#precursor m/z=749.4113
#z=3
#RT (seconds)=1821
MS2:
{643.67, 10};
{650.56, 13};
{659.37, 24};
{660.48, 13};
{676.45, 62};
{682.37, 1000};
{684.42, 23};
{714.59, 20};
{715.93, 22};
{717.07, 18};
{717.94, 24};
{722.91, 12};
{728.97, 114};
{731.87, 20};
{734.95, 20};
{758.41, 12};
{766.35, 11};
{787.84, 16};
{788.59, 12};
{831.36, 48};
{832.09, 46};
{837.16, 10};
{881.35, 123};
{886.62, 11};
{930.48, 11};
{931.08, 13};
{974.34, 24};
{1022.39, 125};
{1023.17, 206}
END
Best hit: TTPSVVSFKNGEIQVGEVAKR, 0.99
PTMs: none
Molecular formula: C98H164N28O32
Calculated monoisotopic mass: 2245.2066 Da
Precursor mass error: +2.4 ppm
Bond coverage: 7 of 20
Residues the ladder does not order: S4-V5, S7-F8, K9-V15, G16-R21
Assignments: 659.37: y6 | 714.59: y13^2 | 831.36: y15^2 | 881.35: y16^2 | 974.34: y18^2 | 1022.39: y19^2 | 682.37: y19^3 | 715.93: y20^3 | 660.48: y6+i

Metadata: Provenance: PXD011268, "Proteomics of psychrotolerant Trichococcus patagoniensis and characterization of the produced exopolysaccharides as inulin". The sample under study is from Trichococcus patagoniensis. The study examines cold adaptation in the psychrotolerant bacterium Trichococcus patagoniensis, which grows best at 30 °C but can grow below 0 °C and produces exopolysaccharide in the cold. Proteomes of cells grown at 0 °C and 30 °C were compared in quadruplicate cultures. Each sample was split into 4 gel slices, and the exopolysaccharide was characterised. Recorded for this sample: strain: DSM 18806T; material: cells; treatment: growth at 30 °C; extract: French press lysate, in-gel tryptic digest; fraction: gel slice b. The proteins had been digested by trypsin. Acquired on LTQ Orbitrap with CID. Fragment m/z values are accurate only to about 0.5.